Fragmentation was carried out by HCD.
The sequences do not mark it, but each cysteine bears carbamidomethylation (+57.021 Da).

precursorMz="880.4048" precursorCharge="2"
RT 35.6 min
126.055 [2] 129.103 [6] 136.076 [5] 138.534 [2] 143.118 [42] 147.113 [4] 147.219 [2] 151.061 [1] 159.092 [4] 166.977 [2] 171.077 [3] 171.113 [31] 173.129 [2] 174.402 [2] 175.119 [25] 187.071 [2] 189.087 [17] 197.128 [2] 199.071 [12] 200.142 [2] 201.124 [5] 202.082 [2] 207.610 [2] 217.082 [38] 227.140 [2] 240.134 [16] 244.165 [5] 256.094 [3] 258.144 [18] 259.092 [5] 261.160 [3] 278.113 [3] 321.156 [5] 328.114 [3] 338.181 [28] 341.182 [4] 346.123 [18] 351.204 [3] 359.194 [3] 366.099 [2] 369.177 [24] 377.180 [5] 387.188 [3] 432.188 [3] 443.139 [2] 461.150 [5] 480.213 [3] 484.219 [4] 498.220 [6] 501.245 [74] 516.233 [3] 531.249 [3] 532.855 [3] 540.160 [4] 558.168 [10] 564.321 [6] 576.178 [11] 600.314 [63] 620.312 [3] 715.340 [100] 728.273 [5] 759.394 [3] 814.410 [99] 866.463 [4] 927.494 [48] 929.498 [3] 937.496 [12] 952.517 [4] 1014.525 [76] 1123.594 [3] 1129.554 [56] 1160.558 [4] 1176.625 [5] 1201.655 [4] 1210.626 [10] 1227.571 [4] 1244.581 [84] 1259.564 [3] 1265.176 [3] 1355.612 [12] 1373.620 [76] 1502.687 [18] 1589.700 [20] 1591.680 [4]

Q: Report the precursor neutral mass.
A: 1758.795 Da = 2 × (m/z − 1.00728).

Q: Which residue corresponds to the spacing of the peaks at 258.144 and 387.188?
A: Here the gap is 129.044, a match for glutamate (E) with its residue mass of 129.043.

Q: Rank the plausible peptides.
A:
  GLSEEDDSLVDVYYR [0.99]

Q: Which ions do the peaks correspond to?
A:
715.340	y5+
814.410	y6+
1244.581	y10+
1014.525	y8+
1373.620	y11+
501.245	y3+
600.314	y4+
1129.554	y9+
927.494	y7+
143.118	a2+
217.082	internal SE
171.113	b2+
338.181	y2+
175.119	y1+
369.177	b4-H2O+
1589.700	y13+
346.123	internal SEE
258.144	b3+
189.087	internal SE-CO
240.134	b3-H2O+
1355.612	y11-H2O+
199.071	internal SE-H2O
498.220	b5-H2O+
461.150	internal SEED
136.076	imm Y
259.092	internal EE
321.156	y2-NH3+
728.273	b7-H2O+
201.124	internal LS
484.219	y3-NH3+
328.114	internal SEE-H2O
359.194	a4+
1259.564	b12+
387.188	b4+
516.233	b5+
173.129	internal LS-CO

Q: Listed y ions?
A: y1, y2, y3, y4, y5, y6, y7, y8, y9, y10, y11 and y13.